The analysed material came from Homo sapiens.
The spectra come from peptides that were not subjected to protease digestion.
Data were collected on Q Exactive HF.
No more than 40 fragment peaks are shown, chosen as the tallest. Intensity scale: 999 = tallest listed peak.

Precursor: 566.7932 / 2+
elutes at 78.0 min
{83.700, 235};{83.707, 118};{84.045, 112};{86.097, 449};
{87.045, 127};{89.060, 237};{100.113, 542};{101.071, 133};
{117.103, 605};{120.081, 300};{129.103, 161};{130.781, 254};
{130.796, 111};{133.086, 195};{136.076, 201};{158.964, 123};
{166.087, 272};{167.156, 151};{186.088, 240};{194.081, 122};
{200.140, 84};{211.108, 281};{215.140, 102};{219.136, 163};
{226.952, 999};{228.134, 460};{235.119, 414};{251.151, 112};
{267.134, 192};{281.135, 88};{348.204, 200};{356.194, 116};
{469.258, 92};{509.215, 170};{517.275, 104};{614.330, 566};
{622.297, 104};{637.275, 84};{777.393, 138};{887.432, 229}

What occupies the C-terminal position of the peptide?
Phenylalanine [F].

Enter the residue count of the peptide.
Number of residues: 9.

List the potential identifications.
1. VQQYPHITF (0.99)

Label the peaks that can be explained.
y5: 614.330
b2: 228.134
imm(L/I): 86.097
imm(F): 120.081
b2-NH3: 211.108
y1: 166.087
imm(Y): 136.076
internal PHI: 348.204
y2: 267.134
y6: 777.393
imm(Q): 101.071
b3: 356.194
imm(Q-NH3): 84.045
y4: 517.275
a2: 200.140